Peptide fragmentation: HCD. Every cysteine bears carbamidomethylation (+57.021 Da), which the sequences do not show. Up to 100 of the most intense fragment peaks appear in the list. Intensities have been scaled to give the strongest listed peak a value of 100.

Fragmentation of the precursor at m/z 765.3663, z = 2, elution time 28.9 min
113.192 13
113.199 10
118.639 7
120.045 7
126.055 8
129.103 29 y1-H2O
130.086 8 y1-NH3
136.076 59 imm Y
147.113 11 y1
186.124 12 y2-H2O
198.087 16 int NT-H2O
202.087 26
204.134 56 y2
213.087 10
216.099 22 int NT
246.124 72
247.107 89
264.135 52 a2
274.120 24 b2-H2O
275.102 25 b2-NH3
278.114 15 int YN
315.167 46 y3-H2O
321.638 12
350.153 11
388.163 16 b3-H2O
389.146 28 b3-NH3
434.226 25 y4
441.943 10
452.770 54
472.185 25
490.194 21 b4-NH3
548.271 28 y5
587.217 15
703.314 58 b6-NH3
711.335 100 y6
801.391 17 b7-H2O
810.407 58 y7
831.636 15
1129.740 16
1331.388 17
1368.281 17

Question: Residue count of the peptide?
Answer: The peptide is 13 residues long.

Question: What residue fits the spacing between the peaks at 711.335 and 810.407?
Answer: Measured gap 99.072 versus residue mass 99.068: a match to valine (V).

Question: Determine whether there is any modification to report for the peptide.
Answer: No, none.

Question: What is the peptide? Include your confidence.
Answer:
1) QYNTNVVYNTEGK - 99%

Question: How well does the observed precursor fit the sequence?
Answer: The calculated m/z is 765.3652, so the error is +1.5 ppm.

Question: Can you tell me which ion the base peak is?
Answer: m/z 711.335 is due to y6, that is, the last 6 residues (YNTEGK), charge 1+.